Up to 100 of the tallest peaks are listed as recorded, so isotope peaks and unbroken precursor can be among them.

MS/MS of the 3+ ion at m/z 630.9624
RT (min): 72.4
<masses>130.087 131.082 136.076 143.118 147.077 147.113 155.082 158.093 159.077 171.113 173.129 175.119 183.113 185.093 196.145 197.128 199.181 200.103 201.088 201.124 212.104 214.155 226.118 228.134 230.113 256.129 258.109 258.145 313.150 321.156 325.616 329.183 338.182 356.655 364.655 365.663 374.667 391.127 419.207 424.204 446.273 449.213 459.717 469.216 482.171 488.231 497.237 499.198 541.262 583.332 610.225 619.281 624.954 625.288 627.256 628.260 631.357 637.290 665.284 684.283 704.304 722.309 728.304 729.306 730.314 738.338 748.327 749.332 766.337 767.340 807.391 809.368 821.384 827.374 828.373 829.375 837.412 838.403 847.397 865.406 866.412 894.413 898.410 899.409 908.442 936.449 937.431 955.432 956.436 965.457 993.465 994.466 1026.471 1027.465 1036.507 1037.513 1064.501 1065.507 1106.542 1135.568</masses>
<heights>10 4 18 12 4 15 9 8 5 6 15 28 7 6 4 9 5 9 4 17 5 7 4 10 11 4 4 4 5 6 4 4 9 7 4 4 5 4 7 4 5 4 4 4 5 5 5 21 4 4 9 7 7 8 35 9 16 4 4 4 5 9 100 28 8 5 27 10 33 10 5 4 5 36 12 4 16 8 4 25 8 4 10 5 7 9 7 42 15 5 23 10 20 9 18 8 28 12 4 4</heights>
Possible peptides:
  EYRDTTVAGAVTQ[Deamidated]C[Carbamidomethyl]YR - likely
Observed mass: 1889.865 Da
Labelled peaks: 136.08 immonium Y; 143.12 int(VA-CO); 158.09 y1-NH3; 171.11 int(VA); 173.13 int(TV-CO); 175.12 y1; 183.11 int(TV-H2O); 200.10 int(AGA); 201.12 int(TV); 228.13 int(VAG); 321.16 y2-NH3; 329.18 int(TVAG); 338.18 y2; 364.66 y5^2; 374.67 b6-H2O^2; 391.13 int(TQ[Deamidated]C[Carbamidomethyl]); 424.20 b7-H2O^2; 449.21 b3; 459.72 b8-H2O^2; 469.22 y8-H2O^2; 488.23 b9-H2O^2; 497.24 b9^2; 610.23 y4-NH3; 624.95 p-H2O^3; 625.29 p-H2O^3 isotope; 627.26 y4; 628.26 y4 isotope; 637.29 a5; 665.28 b5; 728.30 y5; 729.31 y5 isotope; 730.31 y5 2nd isotope; 738.34 a6; 748.33 b6-H2O; 749.33 b6-H2O isotope; 766.34 b6; 767.34 b6 isotope; 809.37 y6-H2O; 827.37 y6; 828.37 y6 isotope; 829.38 y6 2nd isotope; 837.41 a7; 847.40 b7-H2O; 865.41 b7; 866.41 b7 isotope; 898.41 y7; 899.41 y7 isotope; 908.44 a8; 936.45 b8; 955.43 y8; 956.44 y8 isotope; 993.47 b9; 994.47 b9 isotope; 1026.47 y9; 1036.51 a10; 1037.51 a10 isotope; 1064.50 b10; 1065.51 b10 isotope

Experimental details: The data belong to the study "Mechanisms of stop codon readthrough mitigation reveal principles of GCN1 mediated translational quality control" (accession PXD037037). Organisms in this study: Caenorhabditis elegans and Homo sapiens. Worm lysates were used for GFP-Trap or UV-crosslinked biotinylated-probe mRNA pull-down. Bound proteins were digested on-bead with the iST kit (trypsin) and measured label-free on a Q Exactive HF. Proteins were subjected to digestion with trypsin. How were the spectra acquired? On Q Exactive HF, using HCD.